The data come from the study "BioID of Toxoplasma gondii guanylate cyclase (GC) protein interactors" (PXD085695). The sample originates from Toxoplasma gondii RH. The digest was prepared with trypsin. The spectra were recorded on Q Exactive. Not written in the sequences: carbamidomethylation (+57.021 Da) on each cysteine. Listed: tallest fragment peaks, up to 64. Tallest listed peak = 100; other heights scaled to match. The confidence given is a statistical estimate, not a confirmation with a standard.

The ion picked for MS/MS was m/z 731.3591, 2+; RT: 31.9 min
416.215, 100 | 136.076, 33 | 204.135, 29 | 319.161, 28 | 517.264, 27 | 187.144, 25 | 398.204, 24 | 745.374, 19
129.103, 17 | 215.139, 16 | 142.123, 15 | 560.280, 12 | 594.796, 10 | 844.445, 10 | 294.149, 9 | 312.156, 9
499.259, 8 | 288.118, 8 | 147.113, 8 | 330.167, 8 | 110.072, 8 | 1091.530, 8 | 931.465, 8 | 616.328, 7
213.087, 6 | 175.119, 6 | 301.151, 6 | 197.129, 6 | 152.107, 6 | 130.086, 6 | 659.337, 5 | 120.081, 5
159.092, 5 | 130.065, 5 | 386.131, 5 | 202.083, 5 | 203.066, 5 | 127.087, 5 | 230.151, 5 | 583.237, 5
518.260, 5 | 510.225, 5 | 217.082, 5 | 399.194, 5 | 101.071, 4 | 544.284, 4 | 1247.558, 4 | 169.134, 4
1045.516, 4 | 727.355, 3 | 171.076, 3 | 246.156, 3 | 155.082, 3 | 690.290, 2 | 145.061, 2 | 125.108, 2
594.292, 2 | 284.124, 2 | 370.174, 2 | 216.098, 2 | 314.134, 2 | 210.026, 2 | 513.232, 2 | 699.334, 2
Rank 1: LTDSNSVEVTPN(deam)GK
How sure: firm
Modified residues: deamidation on N12 | Chemical formula: C60H100N16O26 | Calculated mass: 1460.6995 Da | Matched intensity: 62% | Bond coverage: 11 of 13 | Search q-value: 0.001 | From protein: Dihydrolipoyl dehydrogenase (BN1205_043130, B9QF24) | Location: 163-176 | Protein's organism: Toxoplasma gondii | Measured neutral mass: 1460.704 Da | Order taken from the database: L1-T2, N5-S6
What each peak is:
147.113,y1+
204.135,y2+
319.161,y3+
416.215,y4+
517.264,y5+
616.328,y6+
745.374,y7+
844.445,y8+
1045.516,y10+
215.139,b2+
330.167,b3+
129.103,y1-H2O+
130.086,y1-NH3+
301.151,y3-H2O+
398.204,y4-H2O+
197.129,b2-H2O+
312.156,b3-H2O+
513.232,b5-H2O+
699.334,b7-H2O+
187.144,a2+
202.083,internal SN
203.066,internal DS
213.087,internal PN(deam)
217.082,internal TD
314.134,internal TPN(deam)